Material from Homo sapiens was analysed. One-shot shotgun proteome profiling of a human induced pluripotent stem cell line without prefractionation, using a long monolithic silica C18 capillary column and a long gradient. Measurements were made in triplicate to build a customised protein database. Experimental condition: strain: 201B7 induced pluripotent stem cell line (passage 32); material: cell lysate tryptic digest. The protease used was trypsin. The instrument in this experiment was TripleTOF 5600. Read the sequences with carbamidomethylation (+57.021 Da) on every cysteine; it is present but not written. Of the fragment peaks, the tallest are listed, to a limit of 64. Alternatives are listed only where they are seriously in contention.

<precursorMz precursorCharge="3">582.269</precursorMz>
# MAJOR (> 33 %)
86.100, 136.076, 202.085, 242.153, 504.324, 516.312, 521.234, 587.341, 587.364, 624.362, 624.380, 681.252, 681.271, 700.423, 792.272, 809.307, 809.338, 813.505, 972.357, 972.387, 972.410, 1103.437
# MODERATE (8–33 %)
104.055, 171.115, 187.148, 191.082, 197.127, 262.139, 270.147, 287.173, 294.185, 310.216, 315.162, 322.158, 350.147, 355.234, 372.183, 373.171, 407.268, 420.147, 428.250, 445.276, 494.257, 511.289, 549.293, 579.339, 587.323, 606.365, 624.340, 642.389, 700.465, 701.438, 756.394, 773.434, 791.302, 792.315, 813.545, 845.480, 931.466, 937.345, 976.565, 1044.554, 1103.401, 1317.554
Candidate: SNILTLMYQCMQDK 0.99
Formula: C73H121N19O24S3
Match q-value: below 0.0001
Protein match: Transportin-1 (TNPO1, Q92973)
Organism: Homo sapiens
Residues the ladder does not order: S1-N2, T5-L6, M11-Q12, D13-K14
What each peak is:
- y2, 262.139
- y4, 521.234
- y5, 681.271
- y6, 809.338
- y7, 972.387
- y8, 1103.437
- y10, 1317.554
- b2, 202.085
- b3, 315.162
- b4, 428.250
- b6, 642.389
- b7, 773.434
- y3-H2O, 372.183
- y3-NH3, 373.171
- y6-NH3, 792.315
- b5-H2O, 511.289
- b6-H2O, 624.380
- b7-NH3, 756.394
- a3, 287.173
- immonium M, 104.055
- immonium Y, 136.076